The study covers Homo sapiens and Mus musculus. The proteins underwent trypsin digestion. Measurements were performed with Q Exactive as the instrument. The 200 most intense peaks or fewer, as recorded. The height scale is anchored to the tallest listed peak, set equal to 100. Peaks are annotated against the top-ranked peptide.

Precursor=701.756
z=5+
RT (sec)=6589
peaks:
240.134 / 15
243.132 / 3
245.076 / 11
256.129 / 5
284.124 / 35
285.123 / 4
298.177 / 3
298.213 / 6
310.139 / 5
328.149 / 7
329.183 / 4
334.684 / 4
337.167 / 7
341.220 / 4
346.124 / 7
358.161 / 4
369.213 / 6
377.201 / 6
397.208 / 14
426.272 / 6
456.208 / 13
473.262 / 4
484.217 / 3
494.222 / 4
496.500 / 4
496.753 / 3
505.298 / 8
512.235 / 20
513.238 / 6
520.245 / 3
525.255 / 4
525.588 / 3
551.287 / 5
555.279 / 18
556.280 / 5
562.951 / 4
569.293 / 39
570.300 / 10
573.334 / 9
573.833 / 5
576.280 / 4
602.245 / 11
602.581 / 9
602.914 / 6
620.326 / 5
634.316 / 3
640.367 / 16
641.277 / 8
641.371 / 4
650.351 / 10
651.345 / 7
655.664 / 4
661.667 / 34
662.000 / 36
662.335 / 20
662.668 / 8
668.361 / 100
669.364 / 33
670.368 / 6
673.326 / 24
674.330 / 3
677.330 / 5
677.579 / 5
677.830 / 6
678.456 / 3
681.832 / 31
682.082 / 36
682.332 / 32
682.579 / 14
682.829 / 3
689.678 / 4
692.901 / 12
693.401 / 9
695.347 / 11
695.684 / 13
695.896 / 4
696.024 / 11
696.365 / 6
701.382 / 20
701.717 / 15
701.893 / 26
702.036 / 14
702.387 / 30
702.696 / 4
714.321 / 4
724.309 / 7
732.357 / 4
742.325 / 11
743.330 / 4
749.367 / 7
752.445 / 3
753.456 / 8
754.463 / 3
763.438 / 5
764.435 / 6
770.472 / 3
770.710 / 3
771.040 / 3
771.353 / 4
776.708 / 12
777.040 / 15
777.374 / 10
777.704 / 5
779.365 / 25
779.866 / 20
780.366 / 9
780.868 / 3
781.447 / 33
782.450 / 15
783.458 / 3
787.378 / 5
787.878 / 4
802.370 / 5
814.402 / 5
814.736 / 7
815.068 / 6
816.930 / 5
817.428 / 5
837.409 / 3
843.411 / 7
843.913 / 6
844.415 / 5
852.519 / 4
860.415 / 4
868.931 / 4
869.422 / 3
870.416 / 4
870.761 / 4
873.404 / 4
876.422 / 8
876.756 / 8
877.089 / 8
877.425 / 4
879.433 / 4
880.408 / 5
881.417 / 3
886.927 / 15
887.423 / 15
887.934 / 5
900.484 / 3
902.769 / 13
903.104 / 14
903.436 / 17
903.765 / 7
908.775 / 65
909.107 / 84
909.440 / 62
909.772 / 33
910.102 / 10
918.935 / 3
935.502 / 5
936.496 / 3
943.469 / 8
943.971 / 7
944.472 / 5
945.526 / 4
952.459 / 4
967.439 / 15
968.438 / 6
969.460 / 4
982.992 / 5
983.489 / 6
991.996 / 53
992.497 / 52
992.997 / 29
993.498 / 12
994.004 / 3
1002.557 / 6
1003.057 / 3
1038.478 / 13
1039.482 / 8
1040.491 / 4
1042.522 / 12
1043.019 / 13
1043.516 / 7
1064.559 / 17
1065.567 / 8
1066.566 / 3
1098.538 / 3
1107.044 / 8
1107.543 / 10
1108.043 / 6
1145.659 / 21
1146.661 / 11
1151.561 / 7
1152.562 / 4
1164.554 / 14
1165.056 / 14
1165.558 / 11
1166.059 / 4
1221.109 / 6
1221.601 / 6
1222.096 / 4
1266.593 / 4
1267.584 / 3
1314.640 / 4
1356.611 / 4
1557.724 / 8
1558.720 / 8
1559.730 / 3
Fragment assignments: 377.201 is y3, 505.298 is y4, 620.326 is y5, 749.367 is y6, 880.408 is y7, 967.439 is y8, 1038.478 is y9, 1151.561 is y10, 576.280 is y10 2+, 1266.593 is y11, 1557.724 is y14, 779.365 is y14 2+, 843.411 is y15 2+, 886.927 is y16 2+, 943.469 is y17 2+, 991.996 is y18 2+, 661.667 is y18 3+, 1042.522 is y19 2+, 695.347 is y19 3+, 1107.044 is y20 2+, 1164.554 is y21 2+, 776.708 is y21 3+, 814.402 is y22 3+, 876.422 is y24 3+, 908.775 is y25 3+, 569.293 is b5, 668.361 is b6, 781.447 is b7, 1064.559 is b10, 982.992 is y18-H2O 2+, 1098.538 is y20-NH3 2+, 551.287 is b5-H2O, 650.351 is b6-H2O, 763.438 is b7-H2O, 640.367 is a6, 243.132 is int. EI, 245.076 is int. DE, 284.124 is int. PGE, 298.177 is int. PLS, 310.139 is int. PET-H2O, 328.149 is int. PET, 329.183 is int. TQV, 341.220 is int. QVL, 346.124 is int. DET, 358.161 is int. EID, 397.208 is int. LPGE, 426.272 is int. PLSK, 456.208 is int. PETQ, 512.235 is int. PGEID, 555.279 is int. PETQV, 641.277 is int. PGEIDE, 513.238 is int. PGEID isotope, 556.280 is int. PETQV isotope, 570.300 is b5 isotope, 641.371 is a6 isotope, 662.000 is y18 3+ isotope, 662.335 is y18 3+ 2nd isotope, 662.668 is y18 3+ 3rd isotope, 669.364 is b6 isotope, 670.368 is b6 2nd isotope, 695.684 is y19 3+ isotope, 696.024 is y19 3+ 2nd isotope, 777.040 is y21 3+ isotope, 777.374 is y21 3+ 2nd isotope, 777.704 is y21 3+ 3rd isotope, 779.866 is y14 2+ isotope, 780.366 is y14 2+ 2nd isotope, 780.868 is y14 2+ 3rd isotope, 782.450 is b7 isotope, 783.458 is b7 2nd isotope, 814.736 is y22 3+ isotope, 815.068 is y22 3+ 2nd isotope, 843.913 is y15 2+ isotope, 844.415 is y15 2+ 2nd isotope, 876.756 is y24 3+ isotope, 877.089 is y24 3+ 2nd isotope, 877.425 is y24 3+ 3rd isotope, 881.417 is y7 isotope, 887.423 is y16 2+ isotope, 909.107 is y25 3+ isotope, 909.440 is y25 3+ 2nd isotope, 909.772 is y25 3+ 3rd isotope, 943.971 is y17 2+ isotope, 944.472 is y17 2+ 2nd isotope, 968.438 is y8 isotope, 983.489 is y18-H2O 2+ isotope, 992.497 is y18 2+ isotope, 992.997 is y18 2+ 2nd isotope, 993.498 is y18 2+ 3rd isotope, 1039.482 is y9 isotope, 1040.491 is y9 2nd isotope, 1043.019 is y19 2+ isotope, 1043.516 is y19 2+ 2nd isotope, 1065.567 is b10 isotope, 1066.566 is b10 2nd isotope, 1107.543 is y20 2+ isotope, 1108.043 is y20 2+ 2nd isotope, 1152.562 is y10 isotope, 1165.056 is y21 2+ isotope, 1165.558 is y21 2+ 2nd isotope, 1166.059 is y21 2+ 3rd isotope, 1558.720 is y14 isotope, 1559.730 is y14 2nd isotope
Likeliest peptide: LPETQVLPGEIDETPLSKPGHDLASMEDKTEK (prob. 0.99)
Mods: none
Molecular formula: C151H246N38O55S
Matched intensity: 67%
Cleavages seen: 22 of 31
Stretches of unproven order: L1-Q5, G9-E10, P19-H21, T30-K32